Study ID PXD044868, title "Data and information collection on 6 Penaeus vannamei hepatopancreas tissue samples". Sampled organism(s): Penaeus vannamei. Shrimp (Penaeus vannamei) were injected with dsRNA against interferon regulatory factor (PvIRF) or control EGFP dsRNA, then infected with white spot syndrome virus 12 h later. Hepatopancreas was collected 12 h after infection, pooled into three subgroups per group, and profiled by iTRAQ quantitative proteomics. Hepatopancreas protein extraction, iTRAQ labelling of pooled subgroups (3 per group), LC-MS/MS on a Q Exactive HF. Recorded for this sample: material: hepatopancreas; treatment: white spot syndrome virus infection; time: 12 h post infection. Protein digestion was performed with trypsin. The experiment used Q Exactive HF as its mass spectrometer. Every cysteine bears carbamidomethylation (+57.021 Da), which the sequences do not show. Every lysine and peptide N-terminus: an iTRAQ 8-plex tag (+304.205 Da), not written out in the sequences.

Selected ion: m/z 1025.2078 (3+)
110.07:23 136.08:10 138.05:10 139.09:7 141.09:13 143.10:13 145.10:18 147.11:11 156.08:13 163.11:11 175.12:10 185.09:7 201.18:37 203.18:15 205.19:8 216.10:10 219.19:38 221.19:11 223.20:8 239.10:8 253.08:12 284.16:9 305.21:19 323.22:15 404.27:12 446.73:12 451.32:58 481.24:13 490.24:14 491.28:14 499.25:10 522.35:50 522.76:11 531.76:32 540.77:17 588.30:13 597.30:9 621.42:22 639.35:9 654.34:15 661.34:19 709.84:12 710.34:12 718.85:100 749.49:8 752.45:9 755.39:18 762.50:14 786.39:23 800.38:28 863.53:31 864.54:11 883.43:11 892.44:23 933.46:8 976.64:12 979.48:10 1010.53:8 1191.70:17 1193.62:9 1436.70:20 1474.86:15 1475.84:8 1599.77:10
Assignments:
ion	m/z
y1+	451.32
y2+	522.35
y3+	621.42
y4+	749.49
y5+	863.53
y8+	1191.70
y11+	1474.86
b2+	491.28
b3+	654.34
b4+	755.39
b5+	892.44
b5++	446.73
b6+	979.48
b6++	490.24
b7++	540.77
b8+	1193.62
b8++	597.30
b9++	661.34
b10+	1436.70
b10++	718.85
b11+	1599.77
b11++	800.38
b6-H2O++	481.24
b7-H2O++	531.76
b8-H2O++	588.30
b10-H2O++	709.84
b10-NH3++	710.34
b13-H2O++	883.43
internal PS	185.09
internal SQ	216.10
internal PSV	284.16
internal PSVSQ	499.25
H immonium	110.07
Y immonium	136.08
Match: GEYTHSTLQDYPSVSQINQVAK, probability 0.99
Elemental formula: C121[13C]14H213N35[15N]2O44
Monoisotopic mass: 3072.5978 Da
Mass error: +1.2 ppm
Share of listed intensity explained: 63%
Cleavages seen: 16 of 21
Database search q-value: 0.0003
Order not shown by the fragments: G1-E2, P12-V14, S15-I17